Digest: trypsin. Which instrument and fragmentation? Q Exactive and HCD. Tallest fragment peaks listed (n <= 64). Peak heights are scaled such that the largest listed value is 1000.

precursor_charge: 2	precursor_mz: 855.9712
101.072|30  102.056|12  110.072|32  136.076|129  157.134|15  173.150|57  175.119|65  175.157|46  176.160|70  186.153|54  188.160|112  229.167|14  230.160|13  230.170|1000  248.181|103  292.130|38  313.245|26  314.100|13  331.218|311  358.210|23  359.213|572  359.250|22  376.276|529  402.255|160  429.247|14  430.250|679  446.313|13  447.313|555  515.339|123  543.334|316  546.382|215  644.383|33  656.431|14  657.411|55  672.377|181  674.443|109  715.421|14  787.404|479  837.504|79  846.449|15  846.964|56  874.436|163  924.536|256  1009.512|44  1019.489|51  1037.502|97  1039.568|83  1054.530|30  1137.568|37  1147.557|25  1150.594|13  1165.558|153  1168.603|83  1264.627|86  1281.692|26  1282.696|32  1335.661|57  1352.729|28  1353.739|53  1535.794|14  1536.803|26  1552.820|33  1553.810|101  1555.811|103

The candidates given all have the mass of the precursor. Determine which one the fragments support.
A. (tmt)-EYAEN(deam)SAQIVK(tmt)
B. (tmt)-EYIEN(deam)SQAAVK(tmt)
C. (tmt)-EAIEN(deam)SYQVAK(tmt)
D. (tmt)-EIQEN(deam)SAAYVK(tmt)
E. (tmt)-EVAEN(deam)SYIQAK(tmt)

The answer is C, (tmt)-EAIEN(deam)SYQVAK(tmt). Ion matches (b and y): 4 for A, 6 for B, 20 for C, 4 for D and 6 for E.

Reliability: near certain
Labelled peaks: 101.072 = imm Q, 102.056 = imm E, 136.076 = imm Y, 230.170 = intact tag, 292.130 = int YQ, 331.218 = a1, 359.213 = b1, 359.250 = y1-NH3, 376.276 = y1, 402.255 = a2, 430.250 = b2, 447.313 = y2, 515.339 = a3, 543.334 = b3, 546.382 = y3, 644.383 = a4, 656.431 = y4-H2O, 657.411 = y4-NH3, 672.377 = b4, 674.443 = y4, 787.404 = b5, 837.504 = y5, 846.964 = prec-H2O++, 874.436 = b6, 924.536 = y6, 1019.489 = b7-H2O, 1037.502 = b7, 1039.568 = y7, 1137.568 = a8, 1147.557 = b8-H2O, 1150.594 = y8-H2O, 1165.558 = b8, 1168.603 = y8, 1264.627 = b9, 1281.692 = y9, 1282.696 = y9 M+1, 1335.661 = b10, 1352.729 = y10